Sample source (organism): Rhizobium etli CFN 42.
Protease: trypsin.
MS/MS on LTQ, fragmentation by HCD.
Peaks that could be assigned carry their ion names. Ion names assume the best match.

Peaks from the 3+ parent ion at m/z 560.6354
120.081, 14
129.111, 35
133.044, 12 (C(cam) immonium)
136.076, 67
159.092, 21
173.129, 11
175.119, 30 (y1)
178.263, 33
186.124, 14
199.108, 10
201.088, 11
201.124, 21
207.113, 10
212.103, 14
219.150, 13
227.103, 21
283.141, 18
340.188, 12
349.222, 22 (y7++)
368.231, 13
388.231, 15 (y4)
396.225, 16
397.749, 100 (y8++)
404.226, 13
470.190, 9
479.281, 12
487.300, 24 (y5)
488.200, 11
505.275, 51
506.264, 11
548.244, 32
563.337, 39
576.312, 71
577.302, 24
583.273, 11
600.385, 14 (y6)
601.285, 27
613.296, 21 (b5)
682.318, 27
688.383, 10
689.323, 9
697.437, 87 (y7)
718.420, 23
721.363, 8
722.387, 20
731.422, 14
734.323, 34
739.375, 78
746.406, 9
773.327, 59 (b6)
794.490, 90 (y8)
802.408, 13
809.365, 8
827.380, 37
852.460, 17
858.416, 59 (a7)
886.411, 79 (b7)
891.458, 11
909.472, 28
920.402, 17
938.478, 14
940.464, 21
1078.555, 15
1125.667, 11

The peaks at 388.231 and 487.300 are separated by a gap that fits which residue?
A difference of 99.069 is observed; it matches valine (V), residue mass 99.068.

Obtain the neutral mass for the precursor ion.
1678.884 Da, the result of (m/z minus 1.00728) times 3.

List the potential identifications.
RPETEC[+57.0215]LPPLVAAAR
Posterior probability: 99%
Competing matches: none in contention
Apparently also in the isolation window: LSAEAEPEIYATTQR (3+), giving 201.12 [b2] | 404.23 [y3] | 505.28 [y4] | 576.31 [y5] | 601.29 [b6] | 739.38 [y6] | 827.38 [b8] | 852.46 [y7] | 940.46 [b9] | 1078.56 [y9]